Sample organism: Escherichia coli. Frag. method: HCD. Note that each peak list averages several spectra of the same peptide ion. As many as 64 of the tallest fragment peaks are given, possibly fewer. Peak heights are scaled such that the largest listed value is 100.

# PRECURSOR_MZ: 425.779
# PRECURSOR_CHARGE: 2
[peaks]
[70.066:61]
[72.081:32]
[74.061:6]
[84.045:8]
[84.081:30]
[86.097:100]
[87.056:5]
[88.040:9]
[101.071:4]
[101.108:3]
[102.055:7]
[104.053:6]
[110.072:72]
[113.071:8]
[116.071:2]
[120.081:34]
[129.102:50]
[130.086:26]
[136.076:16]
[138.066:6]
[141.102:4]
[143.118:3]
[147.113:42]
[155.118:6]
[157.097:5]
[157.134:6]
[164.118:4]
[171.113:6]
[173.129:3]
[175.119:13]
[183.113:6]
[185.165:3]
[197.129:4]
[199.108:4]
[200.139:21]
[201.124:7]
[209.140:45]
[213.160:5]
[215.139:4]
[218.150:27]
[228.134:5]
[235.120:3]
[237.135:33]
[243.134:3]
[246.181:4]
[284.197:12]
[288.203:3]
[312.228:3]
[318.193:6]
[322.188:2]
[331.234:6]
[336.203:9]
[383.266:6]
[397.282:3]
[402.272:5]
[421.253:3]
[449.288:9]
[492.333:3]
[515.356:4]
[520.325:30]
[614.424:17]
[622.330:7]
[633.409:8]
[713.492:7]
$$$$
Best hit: HVVLAIAK (prob. 0.99)
PTMs: none; Elemental formula: C40H71N11O9; Explained intensity: 70%; Backbone bonds with an ion: 7 of 7; Source protein: N-acetylmuramoyl-L-alanine amidase AmiA (amiA, P36548); Location: 82-89; Protein's organism: Escherichia coli; Order not fixed by the main ion series: none
Ions assigned: 72.081 (immonium V), 84.081 (immonium K-NH3), 86.097 (immonium L/I), 101.108 (immonium K), 110.072 (immonium H), 129.102 (y1-H2O), 130.086 (y1-NH3), 147.113 (y1), 185.165 (internal VL-CO), 200.139 (y2-H2O), 201.124 (y2-NH3), 209.140 (a2), 213.160 (internal VL), 218.150 (y2), 237.135 (b2), 284.197 (internal VLA), 312.228 (internal VVL), 318.193 (b3-H2O), 331.234 (y3), 336.203 (b3), 383.266 (internal VVLA), 397.282 (internal VLAI), 402.272 (y4), 449.288 (b4), 492.333 (a5), 515.356 (y5), 520.325 (b5), 614.424 (y6), 633.409 (b6), 713.492 (y7)